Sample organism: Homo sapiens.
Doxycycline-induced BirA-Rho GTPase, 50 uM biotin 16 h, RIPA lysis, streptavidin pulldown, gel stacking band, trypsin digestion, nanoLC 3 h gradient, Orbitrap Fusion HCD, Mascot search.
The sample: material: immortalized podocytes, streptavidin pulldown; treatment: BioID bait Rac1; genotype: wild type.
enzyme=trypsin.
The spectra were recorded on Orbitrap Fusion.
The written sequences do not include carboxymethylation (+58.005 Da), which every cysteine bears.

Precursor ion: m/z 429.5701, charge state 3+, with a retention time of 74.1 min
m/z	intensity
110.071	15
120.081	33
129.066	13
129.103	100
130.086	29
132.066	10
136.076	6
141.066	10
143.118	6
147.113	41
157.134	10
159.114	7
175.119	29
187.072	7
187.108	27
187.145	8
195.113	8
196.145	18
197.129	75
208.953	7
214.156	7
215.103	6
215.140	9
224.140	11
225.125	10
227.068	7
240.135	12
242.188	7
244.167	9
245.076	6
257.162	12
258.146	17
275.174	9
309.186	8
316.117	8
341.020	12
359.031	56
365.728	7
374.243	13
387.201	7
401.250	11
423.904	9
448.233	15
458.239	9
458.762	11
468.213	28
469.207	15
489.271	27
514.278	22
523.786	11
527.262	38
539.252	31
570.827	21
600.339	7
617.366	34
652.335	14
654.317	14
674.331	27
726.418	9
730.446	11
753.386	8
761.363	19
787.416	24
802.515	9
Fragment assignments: 147.113 is y1, 275.174 is y2, 374.243 is y3, 489.271 is y4, 617.366 is y5, 309.186 is y5(2+), 730.446 is y6, 365.728 is y6(2+), 401.250 is y7(2+), 458.762 is y8(2+), 129.103 is y1-18, 130.086 is y1-17, 257.162 is y2-18, 258.146 is y2-17, 600.339 is y5-17, 514.278 is y9-18(2+), 570.827 is y10-18(2+), 224.140 is b2-18, 225.125 is b2-17, 468.213 is b4-18, 539.252 is b5-18, 652.335 is b6-18, 448.233 is b8-18(2+), 214.156 is a2, 423.904 is prec-17(3+), 316.117 is int(EDA)
Top hit: QLEDALKDVQK
Match confidence: 99%
Modified residues: none
Precursor mass error: +0.5 ppm
Bonds covered: 8 of 10
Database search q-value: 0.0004
Protein match: Uveal autoantigen with coiled-coil domains and ankyrin repeats (UACA, Q9BZF9)
Species: Homo sapiens
Measured neutral mass: 1285.688 Da
Order not shown by the fragments: Q1-E3